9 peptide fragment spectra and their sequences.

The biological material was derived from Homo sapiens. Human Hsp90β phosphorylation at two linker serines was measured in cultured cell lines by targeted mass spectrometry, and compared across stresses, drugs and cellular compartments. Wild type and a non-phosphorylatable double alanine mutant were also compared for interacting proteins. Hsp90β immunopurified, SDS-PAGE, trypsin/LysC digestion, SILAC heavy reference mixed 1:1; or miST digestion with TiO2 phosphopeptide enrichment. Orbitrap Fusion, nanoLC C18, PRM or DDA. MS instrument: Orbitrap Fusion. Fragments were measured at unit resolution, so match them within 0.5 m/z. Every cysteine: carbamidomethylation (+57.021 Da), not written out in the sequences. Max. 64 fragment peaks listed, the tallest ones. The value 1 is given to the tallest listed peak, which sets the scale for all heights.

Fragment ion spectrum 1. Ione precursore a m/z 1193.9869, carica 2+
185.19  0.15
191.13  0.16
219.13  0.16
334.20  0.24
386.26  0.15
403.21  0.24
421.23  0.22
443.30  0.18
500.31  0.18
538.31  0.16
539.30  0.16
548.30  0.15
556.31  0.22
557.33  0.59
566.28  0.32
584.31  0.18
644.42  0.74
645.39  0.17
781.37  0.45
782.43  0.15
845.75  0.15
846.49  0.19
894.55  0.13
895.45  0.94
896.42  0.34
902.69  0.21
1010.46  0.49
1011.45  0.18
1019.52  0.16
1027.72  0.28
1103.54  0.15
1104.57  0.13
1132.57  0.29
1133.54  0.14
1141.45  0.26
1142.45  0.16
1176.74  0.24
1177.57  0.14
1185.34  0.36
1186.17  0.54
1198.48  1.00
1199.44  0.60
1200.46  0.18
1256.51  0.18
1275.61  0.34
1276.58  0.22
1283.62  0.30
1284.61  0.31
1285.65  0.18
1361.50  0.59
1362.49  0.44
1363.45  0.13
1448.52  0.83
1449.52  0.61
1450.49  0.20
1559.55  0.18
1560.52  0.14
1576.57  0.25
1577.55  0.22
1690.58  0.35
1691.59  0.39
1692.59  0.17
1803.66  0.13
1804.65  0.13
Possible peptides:
1) SMDSYLNQSYGMDNHSGGGGGSR(+10.01) (0.99)
Monoisotopic mass: 2385.9578 Da
Precursor mass error: +0.6 ppm
Taxon: Homo sapiens
Identified fragments:
185.19: y1
191.13: a2
219.13: b2
334.20: b3
386.26: y4
403.21: b4-H2O
421.23: b4
443.30: y5
500.31: y6
556.31: a5
557.33: y7
566.28: b5-H2O
584.31: b5
644.42: y8
645.39: y8 isotope
781.37: y9
782.43: y9 isotope
845.75: y17 2+
895.45: y10
896.42: y10 isotope
902.69: y18 2+
1010.46: y11
1011.45: y11 isotope
1027.72: y20 2+
1141.45: y12
1142.45: y12 isotope
1185.34: precursor-H2O 2+
1198.48: y13
1199.44: y13 isotope
1361.50: y14
1362.49: y14 isotope
1448.52: y15
1449.52: y15 isotope
1559.55: y16-NH3
1560.52: y16-NH3 isotope
1576.57: y16
1577.55: y16 isotope
1690.58: y17
1691.59: y17 isotope
1803.66: y18
1804.65: y18 isotope

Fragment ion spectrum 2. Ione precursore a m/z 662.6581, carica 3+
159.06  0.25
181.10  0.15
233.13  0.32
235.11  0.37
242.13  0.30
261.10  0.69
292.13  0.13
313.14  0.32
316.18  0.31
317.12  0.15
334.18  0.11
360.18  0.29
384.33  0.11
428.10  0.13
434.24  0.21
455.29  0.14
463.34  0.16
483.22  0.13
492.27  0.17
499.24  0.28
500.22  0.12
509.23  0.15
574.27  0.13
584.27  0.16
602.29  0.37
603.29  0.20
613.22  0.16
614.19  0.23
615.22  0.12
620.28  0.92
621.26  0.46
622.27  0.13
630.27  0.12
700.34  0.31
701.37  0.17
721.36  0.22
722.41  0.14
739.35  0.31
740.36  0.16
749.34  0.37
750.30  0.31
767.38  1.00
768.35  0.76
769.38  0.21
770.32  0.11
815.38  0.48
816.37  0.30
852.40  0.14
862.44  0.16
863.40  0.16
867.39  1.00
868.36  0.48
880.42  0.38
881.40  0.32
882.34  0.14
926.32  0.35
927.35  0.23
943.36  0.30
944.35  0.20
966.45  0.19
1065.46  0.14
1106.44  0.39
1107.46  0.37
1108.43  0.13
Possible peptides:
1) HPVTGQFLYQDSNWASK(+8.01) (0.99)
Monoisotopic mass: 1984.9523 Da
Precursor mass error: +0.1 ppm
Taxon: Homo sapiens
Identified fragments:
159.06: immonium W
235.11: b2
242.13: y2
313.14: y3
316.18: b3-H2O
334.18: b3
384.33: b7 2+
463.34: y8-H2O 2+
492.27: b5
499.24: y4
500.22: y4 isotope
602.29: b6-H2O
613.22: y5
620.28: b6
621.26: b6 isotope
700.34: y6
701.37: y6 isotope
749.34: b7-H2O
767.38: b7
815.38: y7
816.37: y7 isotope
862.44: b8-H2O
880.42: b8
943.36: y8
944.35: y8 isotope
1106.44: y9

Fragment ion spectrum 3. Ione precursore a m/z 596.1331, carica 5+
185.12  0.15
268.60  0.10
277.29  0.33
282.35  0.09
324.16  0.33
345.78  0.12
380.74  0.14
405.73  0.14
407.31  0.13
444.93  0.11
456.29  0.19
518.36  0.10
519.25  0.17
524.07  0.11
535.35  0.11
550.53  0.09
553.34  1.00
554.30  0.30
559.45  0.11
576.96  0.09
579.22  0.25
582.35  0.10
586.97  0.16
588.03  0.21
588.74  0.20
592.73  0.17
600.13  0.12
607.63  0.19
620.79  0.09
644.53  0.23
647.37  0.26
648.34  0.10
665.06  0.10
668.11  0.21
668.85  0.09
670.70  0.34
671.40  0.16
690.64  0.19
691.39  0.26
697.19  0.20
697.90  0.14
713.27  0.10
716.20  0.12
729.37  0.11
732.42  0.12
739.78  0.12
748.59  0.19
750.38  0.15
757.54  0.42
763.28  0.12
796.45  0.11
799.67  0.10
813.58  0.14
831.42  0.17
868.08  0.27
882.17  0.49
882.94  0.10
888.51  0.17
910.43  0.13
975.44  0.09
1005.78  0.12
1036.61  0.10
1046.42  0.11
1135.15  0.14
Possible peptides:
1) R(+10.01)GHSAQIAK(+8.01)PIR(+10.01)PGQHPAASPTHPSAIR(+10.01) (0.99)
Monoisotopic mass: 2975.6300 Da
Precursor mass error: -0.3 ppm
Taxon: Homo sapiens
Identified fragments:
185.12: y1
277.29: y5 2+
324.16: b6 2+
345.78: y6 2+
380.74: b7 2+
444.93: y8 2+
456.29: y4
519.25: b5
535.35: y5-H2O
553.34: y5
554.30: y5 isotope
559.45: y11 2+
592.73: precursor-H2O 5+
647.37: b6
648.34: b6 isotope
670.70: y19 3+
813.58: b15 2+
831.42: b8
882.17: b16 2+
888.51: y8
975.44: y9
1005.78: y19 2+
1135.15: b22-H2O 2+

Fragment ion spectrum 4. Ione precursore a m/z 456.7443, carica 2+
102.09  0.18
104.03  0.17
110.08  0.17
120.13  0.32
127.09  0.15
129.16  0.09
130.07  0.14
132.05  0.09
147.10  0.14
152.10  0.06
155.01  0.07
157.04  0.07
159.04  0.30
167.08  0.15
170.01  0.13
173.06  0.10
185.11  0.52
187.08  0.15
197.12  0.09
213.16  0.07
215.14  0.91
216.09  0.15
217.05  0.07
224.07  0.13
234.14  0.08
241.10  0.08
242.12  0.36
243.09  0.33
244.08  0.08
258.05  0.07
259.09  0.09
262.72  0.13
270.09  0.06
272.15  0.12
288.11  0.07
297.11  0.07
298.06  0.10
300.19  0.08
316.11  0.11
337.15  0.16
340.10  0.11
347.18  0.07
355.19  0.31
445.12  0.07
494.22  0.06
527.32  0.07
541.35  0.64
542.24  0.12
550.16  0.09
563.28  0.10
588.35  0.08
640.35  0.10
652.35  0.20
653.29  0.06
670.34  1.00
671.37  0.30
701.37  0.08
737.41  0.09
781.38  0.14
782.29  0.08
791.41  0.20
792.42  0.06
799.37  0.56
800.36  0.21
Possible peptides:
1) LEEWLGR(+10.01) (0.99)
Monoisotopic mass: 911.4740 Da
Precursor mass error: +0.0 ppm
Identified fragments:
159.04: immonium W
167.08: y1-H2O
185.11: y1
215.14: a2
224.07: y2-H2O
242.12: y2
337.15: y3-H2O
355.19: y3
541.35: y4
542.24: y4 isotope
652.35: y5-H2O
670.34: y5
781.38: y6-H2O
799.37: y6
800.36: y6 isotope

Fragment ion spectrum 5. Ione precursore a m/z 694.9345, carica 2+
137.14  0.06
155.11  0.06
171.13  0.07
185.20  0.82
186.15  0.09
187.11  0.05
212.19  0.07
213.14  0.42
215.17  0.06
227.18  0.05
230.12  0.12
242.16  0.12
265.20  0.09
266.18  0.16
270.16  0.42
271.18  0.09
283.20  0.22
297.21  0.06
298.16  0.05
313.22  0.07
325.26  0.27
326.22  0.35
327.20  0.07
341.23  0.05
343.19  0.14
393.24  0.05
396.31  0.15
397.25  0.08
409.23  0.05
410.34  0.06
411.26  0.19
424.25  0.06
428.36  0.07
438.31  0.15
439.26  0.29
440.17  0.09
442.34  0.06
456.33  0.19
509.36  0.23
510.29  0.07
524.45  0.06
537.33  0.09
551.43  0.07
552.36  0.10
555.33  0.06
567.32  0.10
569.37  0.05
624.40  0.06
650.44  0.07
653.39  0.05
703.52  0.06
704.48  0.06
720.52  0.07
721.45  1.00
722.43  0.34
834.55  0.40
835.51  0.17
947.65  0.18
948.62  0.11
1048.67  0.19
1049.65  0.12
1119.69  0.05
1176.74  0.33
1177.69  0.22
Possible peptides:
1) VLGATLLPDLIQK(+8.01) (0.99)
Monoisotopic mass: 1387.8530 Da
Precursor mass error: +1.0 ppm
Taxon: Homo sapiens
Identified fragments:
137.14: y1-H2O
155.11: y1
185.20: a2
213.14: b2
242.16: a3
265.20: y2-H2O
266.18: y2-NH3
270.16: b3
283.20: y2
313.22: a4
341.23: b4
396.31: y3
424.25: b5-H2O
442.34: b5
509.36: y4
510.29: y4 isotope
537.33: b6-H2O
555.33: b6
624.40: y5
650.44: b7-H2O
703.52: y6-H2O
704.48: y6-NH3
721.45: y6
722.43: y6 isotope
834.55: y7
835.51: y7 isotope
947.65: y8
948.62: y8 isotope
1048.67: y9
1049.65: y9 isotope
1119.69: y10
1176.74: y11
1177.69: y11 isotope

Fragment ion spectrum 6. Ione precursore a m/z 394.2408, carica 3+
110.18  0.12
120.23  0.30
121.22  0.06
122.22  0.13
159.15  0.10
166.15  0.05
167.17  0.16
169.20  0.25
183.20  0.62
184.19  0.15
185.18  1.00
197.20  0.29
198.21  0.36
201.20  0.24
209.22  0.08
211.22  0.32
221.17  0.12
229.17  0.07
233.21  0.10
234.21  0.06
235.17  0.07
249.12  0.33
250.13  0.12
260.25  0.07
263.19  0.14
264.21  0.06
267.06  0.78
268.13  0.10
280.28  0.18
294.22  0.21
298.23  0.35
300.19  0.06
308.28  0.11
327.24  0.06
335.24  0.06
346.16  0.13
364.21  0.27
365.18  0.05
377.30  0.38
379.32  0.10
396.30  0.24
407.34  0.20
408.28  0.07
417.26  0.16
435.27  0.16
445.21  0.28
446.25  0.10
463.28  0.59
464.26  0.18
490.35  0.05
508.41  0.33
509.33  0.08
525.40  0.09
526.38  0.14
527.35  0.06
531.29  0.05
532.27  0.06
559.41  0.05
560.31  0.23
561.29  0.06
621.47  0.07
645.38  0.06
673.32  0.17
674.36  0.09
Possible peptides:
1) EHPVPLLPIR(+10.01) (0.99)
Monoisotopic mass: 1179.7003 Da
Precursor mass error: +0.2 ppm
Taxon: Homo sapiens
Identified fragments:
110.18: immonium H
167.17: y1-H2O
185.18: y1
198.21: y3 2+
249.12: b2-H2O
267.06: b2
280.28: y2-H2O
298.23: y2
346.16: b3-H2O
364.21: b3
365.18: b3 isotope
377.30: y3-H2O
435.27: a4
445.21: b4-H2O
446.25: b4-H2O isotope
463.28: b4
464.26: b4 isotope
508.41: y4
509.33: y4 isotope
526.38: y9 2+
560.31: b5
561.29: b5 isotope
621.47: y5
673.32: b6
674.36: b6 isotope

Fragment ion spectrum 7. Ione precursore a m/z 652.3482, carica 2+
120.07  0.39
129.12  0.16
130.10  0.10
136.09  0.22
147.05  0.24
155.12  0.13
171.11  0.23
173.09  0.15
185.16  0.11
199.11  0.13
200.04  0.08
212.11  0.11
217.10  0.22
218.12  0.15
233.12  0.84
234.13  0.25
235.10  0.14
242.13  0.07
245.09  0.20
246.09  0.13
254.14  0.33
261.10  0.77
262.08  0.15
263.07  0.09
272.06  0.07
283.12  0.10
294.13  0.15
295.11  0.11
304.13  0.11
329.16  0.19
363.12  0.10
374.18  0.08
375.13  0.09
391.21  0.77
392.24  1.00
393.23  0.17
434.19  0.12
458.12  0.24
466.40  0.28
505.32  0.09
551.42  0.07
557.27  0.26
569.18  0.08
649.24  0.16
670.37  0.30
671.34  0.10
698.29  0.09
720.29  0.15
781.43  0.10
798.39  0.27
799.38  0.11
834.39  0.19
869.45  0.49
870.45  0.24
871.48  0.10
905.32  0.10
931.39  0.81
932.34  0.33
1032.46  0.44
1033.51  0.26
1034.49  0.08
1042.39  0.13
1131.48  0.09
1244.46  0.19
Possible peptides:
1) ATVYAQLVESGR(+10.01) (0.99)
Monoisotopic mass: 1302.6807 Da
Precursor mass error: +0.9 ppm
Taxon: Homo sapiens
Identified fragments:
136.09: immonium Y
155.12: b2-H2O
173.09: b2
185.16: y1
242.13: y2
254.14: b3-H2O
272.06: b3
329.16: y3
374.18: b7 2+
458.12: y4
557.27: y5
670.37: y6
671.34: y6 isotope
781.43: y7-NH3
798.39: y7
799.38: y7 isotope
869.45: y8
870.45: y8 isotope
1032.46: y9
1033.51: y9 isotope
1131.48: y10

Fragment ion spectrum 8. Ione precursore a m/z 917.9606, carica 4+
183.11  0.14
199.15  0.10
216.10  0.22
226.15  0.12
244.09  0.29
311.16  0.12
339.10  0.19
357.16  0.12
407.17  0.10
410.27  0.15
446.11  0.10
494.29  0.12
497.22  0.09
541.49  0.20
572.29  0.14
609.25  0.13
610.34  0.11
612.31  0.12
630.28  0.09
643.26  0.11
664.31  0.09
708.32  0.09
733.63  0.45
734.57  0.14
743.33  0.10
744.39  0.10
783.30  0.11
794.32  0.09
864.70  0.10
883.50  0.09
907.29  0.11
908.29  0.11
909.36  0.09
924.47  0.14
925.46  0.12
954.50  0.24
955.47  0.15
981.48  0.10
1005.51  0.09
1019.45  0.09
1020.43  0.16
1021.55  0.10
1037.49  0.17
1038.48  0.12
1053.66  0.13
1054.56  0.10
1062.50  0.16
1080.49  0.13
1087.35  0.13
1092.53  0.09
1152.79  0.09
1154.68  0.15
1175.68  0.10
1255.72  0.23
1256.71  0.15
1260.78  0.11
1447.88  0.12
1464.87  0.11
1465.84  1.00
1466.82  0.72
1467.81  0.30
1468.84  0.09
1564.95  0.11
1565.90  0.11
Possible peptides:
1) ENLASDMYLISQMDSDQYVPITTVANLDHIK(+8.01)K(+8.01) (0.99)
Monoisotopic mass: 3667.8084 Da
Precursor mass error: +1.3 ppm
Taxon: Homo sapiens
Identified fragments:
216.10: a2
226.15: b2-H2O
244.09: b2
339.10: b3-H2O
357.16: b3
410.27: b4-H2O
497.22: b5-H2O
541.49: y4
612.31: b6-H2O
630.28: b6
733.63: y13 2+
743.33: b7-H2O
864.70: y15 2+
883.50: y7
907.29: b16 2+ or b8-NH3
924.47: b8
954.50: y8
955.47: y8 isotope
1019.45: b9-H2O
1020.43: b9-NH3
1021.55: b9-NH3 isotope
1037.49: b9
1038.48: b9 isotope
1053.66: y9
1054.56: y9 isotope
1087.35: y19 2+
1152.79: y20 2+
1154.68: y10
1255.72: y11
1256.71: y11 isotope
1447.88: y13-H2O
1465.84: y13
1466.82: y13 isotope
1564.95: y14
1565.90: y14 isotope

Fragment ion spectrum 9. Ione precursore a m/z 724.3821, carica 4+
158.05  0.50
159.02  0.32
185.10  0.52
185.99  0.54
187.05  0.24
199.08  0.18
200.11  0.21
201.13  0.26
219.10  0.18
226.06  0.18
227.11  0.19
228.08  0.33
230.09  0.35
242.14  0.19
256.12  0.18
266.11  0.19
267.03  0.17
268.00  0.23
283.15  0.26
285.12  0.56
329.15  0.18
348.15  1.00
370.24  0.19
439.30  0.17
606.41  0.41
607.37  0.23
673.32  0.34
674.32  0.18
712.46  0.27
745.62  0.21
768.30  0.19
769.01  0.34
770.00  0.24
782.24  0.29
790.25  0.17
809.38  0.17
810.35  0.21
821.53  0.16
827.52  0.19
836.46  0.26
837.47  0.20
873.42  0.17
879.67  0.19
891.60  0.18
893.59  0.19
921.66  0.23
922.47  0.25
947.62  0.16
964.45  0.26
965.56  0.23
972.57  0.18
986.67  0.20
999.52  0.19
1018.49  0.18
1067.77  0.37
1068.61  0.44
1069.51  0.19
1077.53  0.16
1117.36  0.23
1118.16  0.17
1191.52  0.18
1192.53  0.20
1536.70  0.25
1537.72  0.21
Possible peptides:
1) NAVFTQVYEGLK(+8.01)PSDK(+8.01)YEK(+8.01)PLDYR(+10.01) (0.99)
Monoisotopic mass: 2893.4952 Da
Precursor mass error: +1.4 ppm
Taxon: Homo sapiens
Identified fragments:
158.05: a2
185.10: y1
185.99: b2
268.00: b3-NH3
285.12: b3
348.15: y2
673.32: y5
674.32: y5 isotope
712.46: y17 3+
745.62: y18 3+
769.01: y12 2+
809.38: y6
893.59: y14 2+
922.47: y15 2+
986.67: y16 2+
1067.77: y17 2+
1536.70: y12
1537.72: y12 isotope